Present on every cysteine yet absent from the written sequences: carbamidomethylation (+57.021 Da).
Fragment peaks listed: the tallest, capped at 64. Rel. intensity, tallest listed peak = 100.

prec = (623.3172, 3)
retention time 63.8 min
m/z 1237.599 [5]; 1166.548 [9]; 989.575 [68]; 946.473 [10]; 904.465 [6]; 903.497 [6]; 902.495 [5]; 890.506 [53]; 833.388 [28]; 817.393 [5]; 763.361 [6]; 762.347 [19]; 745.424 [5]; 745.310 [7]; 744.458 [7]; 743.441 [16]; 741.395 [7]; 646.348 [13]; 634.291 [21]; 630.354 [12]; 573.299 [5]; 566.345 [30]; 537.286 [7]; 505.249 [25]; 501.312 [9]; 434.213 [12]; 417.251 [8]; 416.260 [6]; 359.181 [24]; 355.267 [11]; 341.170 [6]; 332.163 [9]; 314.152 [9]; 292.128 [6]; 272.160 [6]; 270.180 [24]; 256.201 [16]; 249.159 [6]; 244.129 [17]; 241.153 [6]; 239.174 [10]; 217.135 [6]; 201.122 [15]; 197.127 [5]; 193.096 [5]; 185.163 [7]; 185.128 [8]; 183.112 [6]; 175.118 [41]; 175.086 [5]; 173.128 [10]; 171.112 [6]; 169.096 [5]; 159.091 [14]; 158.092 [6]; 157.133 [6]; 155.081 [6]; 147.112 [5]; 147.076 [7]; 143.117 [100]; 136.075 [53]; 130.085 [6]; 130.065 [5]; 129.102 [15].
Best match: ISM(ox)LAVAGYLAQEAGW(ox)R
Match probability: 0.75
Annotated peaks: 175.118 = y1, 434.213 = y3, 505.249 = y4, 634.291 = y5, 762.347 = y6, 833.388 = y7, 946.473 = y8, 1166.548 = y10, 1237.599 = y11, 201.122 = b2, 158.092 = y1-17, 359.181 = y2-18, 183.112 = b2-18, 741.395 = b8-18, 904.465 = b9-18, 173.128 = a2, 292.128 = int AGY, 332.163 = int M(ox)LA, 136.075 = imm Y, 159.091 = imm W

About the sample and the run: Taxonomy: Phaeodactylum tricornutum. Recorded for this sample: material: cells. Digestion of the proteins employed trypsin. Source instrument: Q Exactive Plus.